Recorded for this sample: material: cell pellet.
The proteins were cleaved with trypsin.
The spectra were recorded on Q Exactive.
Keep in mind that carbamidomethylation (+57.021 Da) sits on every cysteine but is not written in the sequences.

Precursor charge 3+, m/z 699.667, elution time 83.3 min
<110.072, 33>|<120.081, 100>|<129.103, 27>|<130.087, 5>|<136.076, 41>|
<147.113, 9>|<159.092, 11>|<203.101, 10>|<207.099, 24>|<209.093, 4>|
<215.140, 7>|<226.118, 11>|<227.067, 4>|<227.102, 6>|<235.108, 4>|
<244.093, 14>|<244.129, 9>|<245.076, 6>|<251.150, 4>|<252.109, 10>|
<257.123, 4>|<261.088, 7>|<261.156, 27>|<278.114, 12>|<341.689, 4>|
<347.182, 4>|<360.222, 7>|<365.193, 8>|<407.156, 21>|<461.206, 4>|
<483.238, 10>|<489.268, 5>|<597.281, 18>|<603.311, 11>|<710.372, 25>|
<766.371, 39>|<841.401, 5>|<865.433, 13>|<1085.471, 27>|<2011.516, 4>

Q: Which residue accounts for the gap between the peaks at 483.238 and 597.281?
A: For a gap of 114.043, the match is asparagine (N), with residue mass 114.043.

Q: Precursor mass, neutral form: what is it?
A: Applying (m/z − 1.00728) × 3 yields 2095.979 Da.

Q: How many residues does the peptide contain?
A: The peptide is 17 residues long.

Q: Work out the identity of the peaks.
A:
110.072	Imm-H
120.081	Imm-F
129.103	y_1-H2O
130.087	y_1-NH3
136.076	Imm-Y
147.113	y_1
215.140	int. TI
227.067	int. ED-H2O
244.093	int. NE
244.129	y_2-NH3
245.076	int. ED
251.150	int. IH
252.109	int. HN
261.088	int. ME
261.156	y_2
278.114	int. YN
360.222	y_3
365.193	int. IHN
407.156	int. YNE
483.238	b_4
489.268	y_4
597.281	b_5
603.311	y_5
710.372	b_6
766.371	y_6
841.401	b_7
865.433	y_7
1085.471	b_9

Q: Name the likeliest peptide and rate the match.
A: MTIHNLMEDFVYNEVNK
Assignment confidence: 99%

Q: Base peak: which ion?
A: The annotation at m/z 120.081 is Imm-F, which stands for the immonium ion of phenylalanine.

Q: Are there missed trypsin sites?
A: None were missed.